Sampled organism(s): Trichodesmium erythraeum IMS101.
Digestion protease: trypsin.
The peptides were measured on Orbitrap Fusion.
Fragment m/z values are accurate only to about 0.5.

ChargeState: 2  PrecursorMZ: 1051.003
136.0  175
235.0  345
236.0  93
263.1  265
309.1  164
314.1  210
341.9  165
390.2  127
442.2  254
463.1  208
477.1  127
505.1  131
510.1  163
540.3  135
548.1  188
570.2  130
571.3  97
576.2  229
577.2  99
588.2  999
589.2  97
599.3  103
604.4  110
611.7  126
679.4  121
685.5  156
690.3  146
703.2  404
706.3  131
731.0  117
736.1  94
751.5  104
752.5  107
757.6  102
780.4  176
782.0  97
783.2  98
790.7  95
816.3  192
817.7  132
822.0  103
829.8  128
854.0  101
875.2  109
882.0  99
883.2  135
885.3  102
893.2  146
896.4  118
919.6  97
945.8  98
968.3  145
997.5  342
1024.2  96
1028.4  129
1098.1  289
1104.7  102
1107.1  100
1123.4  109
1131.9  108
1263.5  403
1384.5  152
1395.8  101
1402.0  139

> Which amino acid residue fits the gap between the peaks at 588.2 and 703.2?
The peaks are 115.0 apart, matching aspartate (D) with residue mass 115.0.

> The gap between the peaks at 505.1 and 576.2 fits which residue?
The gap is 71.1, which matches alanine (A), residue mass 71.0.

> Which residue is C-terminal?
Lysine, written K.

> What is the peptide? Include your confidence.
YVIEAVYSDGTSIDPTQDK (confidence 99%)

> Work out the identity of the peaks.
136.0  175 none
235.0  345 a2
236.0  93 none
263.1  265 b2
309.1  164 none
314.1  210 none
341.9  165 none
390.2  127 y3
442.2  254 none
463.1  208 none
477.1  127 a4
505.1  131 b4
510.1  163 none
540.3  135 none
548.1  188 a5
570.2  130 y5-H2O
571.3  97 none
576.2  229 b5
577.2  99 b5 iso1
588.2  999 y5
589.2  97 y5 iso1
599.3  103 none
604.4  110 none
611.7  126 none
679.4  121 none
685.5  156 none
690.3  146 none
703.2  404 y6
706.3  131 none
731.0  117 none
736.1  94 none
751.5  104 none
752.5  107 none
757.6  102 none
780.4  176 none
782.0  97 none
783.2  98 none
790.7  95 none
816.3  192 y7
817.7  132 none
822.0  103 none
829.8  128 none
854.0  101 none
875.2  109 none
882.0  99 none
883.2  135 none
885.3  102 y8-H2O
893.2  146 none
896.4  118 none
919.6  97 none
945.8  98 none
968.3  145 none
997.5  342 none
1024.2  96 none
1028.4  129 none
1098.1  289 none
1104.7  102 none
1107.1  100 none
1123.4  109 none
1131.9  108 none
1263.5  403 y12
1384.5  152 none
1395.8  101 none
1402.0  139 none

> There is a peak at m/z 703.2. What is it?
The peak at m/z 703.2 is assigned to y6, which represents the last 6 residues (DPTQDK), charge 1+.

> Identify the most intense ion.
m/z 588.2 is y5: the last 5 residues (PTQDK), charge 1+.